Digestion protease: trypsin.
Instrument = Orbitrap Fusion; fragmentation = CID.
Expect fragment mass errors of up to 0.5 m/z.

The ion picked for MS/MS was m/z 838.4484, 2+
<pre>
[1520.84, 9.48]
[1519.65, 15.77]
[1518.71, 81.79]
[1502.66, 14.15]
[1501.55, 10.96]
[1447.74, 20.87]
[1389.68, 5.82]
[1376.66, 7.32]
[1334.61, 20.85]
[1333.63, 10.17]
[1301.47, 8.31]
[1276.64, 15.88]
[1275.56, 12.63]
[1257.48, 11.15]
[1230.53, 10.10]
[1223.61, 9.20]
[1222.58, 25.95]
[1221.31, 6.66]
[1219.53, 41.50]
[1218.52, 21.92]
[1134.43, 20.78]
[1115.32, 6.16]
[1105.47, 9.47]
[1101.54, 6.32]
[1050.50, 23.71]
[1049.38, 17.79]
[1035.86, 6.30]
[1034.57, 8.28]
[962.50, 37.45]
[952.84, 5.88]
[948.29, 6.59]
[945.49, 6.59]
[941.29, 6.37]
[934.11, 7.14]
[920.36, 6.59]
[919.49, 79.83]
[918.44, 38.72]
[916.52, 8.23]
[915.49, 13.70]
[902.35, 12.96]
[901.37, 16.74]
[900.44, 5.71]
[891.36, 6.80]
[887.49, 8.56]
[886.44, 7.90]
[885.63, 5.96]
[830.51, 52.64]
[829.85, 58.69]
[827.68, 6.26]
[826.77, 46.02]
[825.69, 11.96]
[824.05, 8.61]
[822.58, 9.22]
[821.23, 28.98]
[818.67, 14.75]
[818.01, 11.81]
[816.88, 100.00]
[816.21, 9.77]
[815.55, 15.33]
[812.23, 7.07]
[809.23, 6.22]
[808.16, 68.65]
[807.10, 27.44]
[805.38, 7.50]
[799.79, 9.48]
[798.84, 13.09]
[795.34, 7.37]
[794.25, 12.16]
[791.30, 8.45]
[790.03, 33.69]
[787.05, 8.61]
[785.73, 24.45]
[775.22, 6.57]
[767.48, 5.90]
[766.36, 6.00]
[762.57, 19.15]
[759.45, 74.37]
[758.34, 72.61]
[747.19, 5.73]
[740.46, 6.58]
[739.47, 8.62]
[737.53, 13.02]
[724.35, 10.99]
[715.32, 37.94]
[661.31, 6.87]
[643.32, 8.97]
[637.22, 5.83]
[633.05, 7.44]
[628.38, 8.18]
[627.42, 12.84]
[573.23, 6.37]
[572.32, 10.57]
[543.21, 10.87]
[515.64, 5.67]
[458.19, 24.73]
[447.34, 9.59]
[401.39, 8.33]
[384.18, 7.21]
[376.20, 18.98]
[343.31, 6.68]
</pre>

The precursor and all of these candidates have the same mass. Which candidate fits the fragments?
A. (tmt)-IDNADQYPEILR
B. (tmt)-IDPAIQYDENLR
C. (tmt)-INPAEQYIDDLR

Answer: A

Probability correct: 0.99
Peak identities:
- 343.31: b1
- 384.18: y3-NH3
- 458.19: b2
- 572.32: b3
- 627.42: y5
- 643.32: b4
- 758.34: b5
- 886.44: b6
- 900.44: y7-H2O
- 901.37: y7-NH3
- 918.44: y7
- 1049.38: b7
- 1218.52: y10
- 1257.48: b9-H2O
- 1275.56: b9
- 1333.63: y11
- 1501.55: b11